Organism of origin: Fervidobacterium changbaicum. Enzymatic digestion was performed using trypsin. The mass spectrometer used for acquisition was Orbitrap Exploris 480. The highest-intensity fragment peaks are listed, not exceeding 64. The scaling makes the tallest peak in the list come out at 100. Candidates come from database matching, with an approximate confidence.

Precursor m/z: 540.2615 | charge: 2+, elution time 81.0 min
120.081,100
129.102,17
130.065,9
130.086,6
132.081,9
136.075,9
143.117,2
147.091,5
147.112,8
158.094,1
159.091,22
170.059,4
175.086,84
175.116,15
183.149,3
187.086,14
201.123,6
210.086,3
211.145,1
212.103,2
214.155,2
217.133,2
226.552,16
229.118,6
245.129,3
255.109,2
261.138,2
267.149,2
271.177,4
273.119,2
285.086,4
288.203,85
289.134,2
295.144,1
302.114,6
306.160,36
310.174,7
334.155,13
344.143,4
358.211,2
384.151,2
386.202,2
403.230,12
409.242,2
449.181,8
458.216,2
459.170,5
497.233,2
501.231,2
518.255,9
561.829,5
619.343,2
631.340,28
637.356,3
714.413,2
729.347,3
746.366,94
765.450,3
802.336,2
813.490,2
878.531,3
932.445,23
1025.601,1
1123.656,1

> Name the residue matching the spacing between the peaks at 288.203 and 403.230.
The two peaks differ by 115.027; this matches aspartate (D), residue mass 115.027.

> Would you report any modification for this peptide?
No, none.

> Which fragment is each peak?
imm. F = 120.08; y1-NH3 = 158.09; imm. W = 159.09; y1 = 175.12; internal DI-CO = 201.12; internal DI = 229.12; y2-NH3 = 271.18; y2 = 288.20; internal WD = 302.11; a2 = 306.16; b2 = 334.16; internal DID = 344.14; y3-NH3 = 386.20; y3 = 403.23; b3 = 449.18; y7-NH3++ = 458.22; internal DIDD = 459.17; y4-NH3 = 501.23; y4 = 518.26; y5 = 631.34; y6-NH3 = 729.35; y6 = 746.37; y7 = 932.45

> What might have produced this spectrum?
FWDIDDIR (secure)

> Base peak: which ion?
The identity of the m/z 120.081 peak is imm. F: the immonium ion of phenylalanine.

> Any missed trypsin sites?
No missed cleavages.

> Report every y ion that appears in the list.
y1, y2, y3, y4, y5, y6 and y7.